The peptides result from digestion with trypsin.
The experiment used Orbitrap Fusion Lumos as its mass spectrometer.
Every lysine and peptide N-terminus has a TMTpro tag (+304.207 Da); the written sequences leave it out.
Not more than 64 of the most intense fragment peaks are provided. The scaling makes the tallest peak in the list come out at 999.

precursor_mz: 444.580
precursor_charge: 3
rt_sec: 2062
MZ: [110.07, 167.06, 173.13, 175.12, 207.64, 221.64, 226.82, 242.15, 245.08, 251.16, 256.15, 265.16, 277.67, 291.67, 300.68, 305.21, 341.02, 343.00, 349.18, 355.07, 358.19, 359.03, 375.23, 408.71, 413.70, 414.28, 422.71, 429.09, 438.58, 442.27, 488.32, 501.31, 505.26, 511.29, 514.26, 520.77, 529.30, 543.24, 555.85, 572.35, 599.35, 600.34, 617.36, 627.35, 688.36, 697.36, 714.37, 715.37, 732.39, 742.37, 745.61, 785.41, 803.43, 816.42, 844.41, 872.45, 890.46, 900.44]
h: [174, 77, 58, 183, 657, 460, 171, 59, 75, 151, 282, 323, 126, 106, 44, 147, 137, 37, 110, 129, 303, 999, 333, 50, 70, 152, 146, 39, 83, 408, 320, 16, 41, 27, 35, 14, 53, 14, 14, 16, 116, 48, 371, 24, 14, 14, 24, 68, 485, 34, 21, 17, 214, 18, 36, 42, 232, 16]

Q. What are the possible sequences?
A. {"HSADEITVR": "secure, 99%"}

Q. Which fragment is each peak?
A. 110.07 = Imm-H, 175.12 = y1, 221.64 = b1 2+, 245.08 = int. DE, 256.15 = b2-H2O 2+, 265.16 = b2 2+, 291.67 = b3-H2O 2+, 300.68 = b3 2+, 305.21 = tag ion, 349.18 = b4-H2O 2+, 358.19 = b4 2+, 375.23 = y3, 413.70 = b5-H2O 2+, 414.28 = a1, 422.71 = b5 2+, 438.58 = precursor-H2O 3+, 442.27 = b1, 488.32 = y4, 501.31 = a2, 511.29 = b2-H2O, 520.77 = b7-H2O 2+, 529.30 = b2, 572.35 = a3, 599.35 = y5-H2O, 600.34 = b3, 617.36 = y5, 697.36 = b4-H2O, 714.37 = y6-H2O, 715.37 = b4, 732.39 = y6, 785.41 = y7-H2O, 803.43 = y7, 816.42 = a5, 844.41 = b5, 872.45 = y8-H2O, 890.46 = y8

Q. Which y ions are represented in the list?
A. y1, y3, y4, y5, y6, y7 and y8.

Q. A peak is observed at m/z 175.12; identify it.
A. Ion y1 is the peak at m/z 175.12: the last residue (R), charge 1+.

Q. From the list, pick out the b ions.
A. b1, b2, b3, b4 and b5.

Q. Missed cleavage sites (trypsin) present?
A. There are none.